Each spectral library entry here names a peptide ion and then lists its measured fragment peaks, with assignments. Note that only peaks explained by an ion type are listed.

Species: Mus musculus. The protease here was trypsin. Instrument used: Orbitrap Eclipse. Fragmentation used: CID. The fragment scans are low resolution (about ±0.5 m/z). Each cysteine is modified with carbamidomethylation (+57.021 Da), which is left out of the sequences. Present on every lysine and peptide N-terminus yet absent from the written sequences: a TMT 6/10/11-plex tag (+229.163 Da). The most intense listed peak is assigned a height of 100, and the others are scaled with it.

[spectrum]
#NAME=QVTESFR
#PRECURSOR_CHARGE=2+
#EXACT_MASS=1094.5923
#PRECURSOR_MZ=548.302
#m/z|rel_int|annotation
539.4|100|precursor-H2O^2
530.3|51|a3
687.4|49|b4
409.3|38|y3
738.4|27|y6
774.4|23|b5
358.2|20|b1
457.3|20|b2
921.5|16|b6
639.3|11|y5
Assignment confidence: very strong

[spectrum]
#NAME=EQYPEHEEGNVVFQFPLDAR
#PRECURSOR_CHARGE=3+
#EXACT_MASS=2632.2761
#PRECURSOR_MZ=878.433
#m/z|rel_int|annotation
722.1|100|b10^2
771.3|88|b11^2
958.7|66|b14^2
820.7|57|b12^2
1092.6|55|y9
993.5|51|y8
571.3|40|y5
718.4|35|y6
1093.6|34|y9 iso1
1194.6|30|b18^2
846.5|27|y7
1032.0|27|b15^2
636.4|23|b8^2
650.4|18|b3
1191.6|12|y10
894.4|11|b13^2
812.1|10|b12-H2O^2
1013.5|9|b6
719.4|9|y6 iso1
Assignment confidence: very strong